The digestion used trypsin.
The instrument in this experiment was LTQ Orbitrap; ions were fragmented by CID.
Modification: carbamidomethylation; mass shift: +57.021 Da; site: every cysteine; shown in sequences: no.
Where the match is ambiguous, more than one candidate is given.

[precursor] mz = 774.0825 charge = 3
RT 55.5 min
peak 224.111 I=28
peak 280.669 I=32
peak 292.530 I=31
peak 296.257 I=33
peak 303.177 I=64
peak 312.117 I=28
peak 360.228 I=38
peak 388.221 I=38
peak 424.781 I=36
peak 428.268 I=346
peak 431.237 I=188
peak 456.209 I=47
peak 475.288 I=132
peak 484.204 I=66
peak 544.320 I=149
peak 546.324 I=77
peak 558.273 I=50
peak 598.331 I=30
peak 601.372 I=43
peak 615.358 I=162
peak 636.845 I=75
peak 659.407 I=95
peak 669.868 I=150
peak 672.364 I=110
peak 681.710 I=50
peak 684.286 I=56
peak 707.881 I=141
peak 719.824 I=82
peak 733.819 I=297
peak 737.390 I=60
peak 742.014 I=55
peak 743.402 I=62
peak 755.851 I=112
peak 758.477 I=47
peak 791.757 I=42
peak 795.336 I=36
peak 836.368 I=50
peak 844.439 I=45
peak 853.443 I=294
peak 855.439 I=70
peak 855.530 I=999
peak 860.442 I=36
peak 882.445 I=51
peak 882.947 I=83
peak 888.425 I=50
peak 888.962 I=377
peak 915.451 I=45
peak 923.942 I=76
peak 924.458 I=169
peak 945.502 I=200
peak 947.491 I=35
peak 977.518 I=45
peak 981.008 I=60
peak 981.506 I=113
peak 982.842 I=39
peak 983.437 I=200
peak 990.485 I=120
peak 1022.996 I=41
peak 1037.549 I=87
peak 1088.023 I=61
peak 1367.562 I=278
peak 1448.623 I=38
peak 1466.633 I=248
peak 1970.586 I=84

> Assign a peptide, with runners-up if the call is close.
VFLLGATNEVVEAAQYALQQR
Confidence: very high, 99%

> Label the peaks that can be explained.
y2 303.177
b3 360.228
y3 431.237
y4 544.320
y5-NH3 598.331
b6 601.372
y5 615.358
y15²⁺ 860.442
y17²⁺ 924.458
b9 945.502
y8 977.518
y18²⁺ 981.008
y18²⁺ isotope 981.506
y19²⁺ 1037.549

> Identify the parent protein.
N-acetylglucosaminyldiphosphoundecaprenol N-acetyl-beta-D-mannosaminyltransferase (tarA, Q9LC45), residues 114 to 134; the same sequence is also encoded elsewhere (other genes: 5).

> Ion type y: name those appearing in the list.
y2, y3, y4, y5, y8, y15, y17, y18 and y19.